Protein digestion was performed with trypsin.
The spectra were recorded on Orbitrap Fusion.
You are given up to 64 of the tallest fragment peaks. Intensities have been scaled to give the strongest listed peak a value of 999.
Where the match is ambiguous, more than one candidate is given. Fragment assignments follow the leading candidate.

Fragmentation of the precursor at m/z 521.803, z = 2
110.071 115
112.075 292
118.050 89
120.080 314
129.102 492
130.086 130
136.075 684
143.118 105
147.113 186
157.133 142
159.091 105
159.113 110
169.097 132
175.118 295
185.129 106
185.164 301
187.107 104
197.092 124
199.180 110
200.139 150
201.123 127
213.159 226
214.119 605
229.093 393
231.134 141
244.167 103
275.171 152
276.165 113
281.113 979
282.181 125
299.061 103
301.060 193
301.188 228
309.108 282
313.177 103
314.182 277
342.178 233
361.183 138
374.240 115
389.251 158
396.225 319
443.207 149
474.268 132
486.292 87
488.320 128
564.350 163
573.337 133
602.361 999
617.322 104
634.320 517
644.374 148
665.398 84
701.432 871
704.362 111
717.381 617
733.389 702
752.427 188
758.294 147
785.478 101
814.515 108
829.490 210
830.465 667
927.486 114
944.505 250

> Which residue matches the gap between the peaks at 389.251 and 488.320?
The gap comes to 99.069. The residue that fits is valine (V), residue mass 99.068.

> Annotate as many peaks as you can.
175.118  y1
276.165  y2
389.251  y3
488.320  y4
602.361  y5
701.432  y6
814.515  y7
229.093  b3
342.178  b4
314.182  a4

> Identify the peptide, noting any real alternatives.
GGNLVNVLTR (very high)
Likely also present: VNIDDLVQK (2+), giving y1 147.113, b2 214.119, y2 275.171, y3 374.240, y6 717.381, y7 830.465, y8 944.505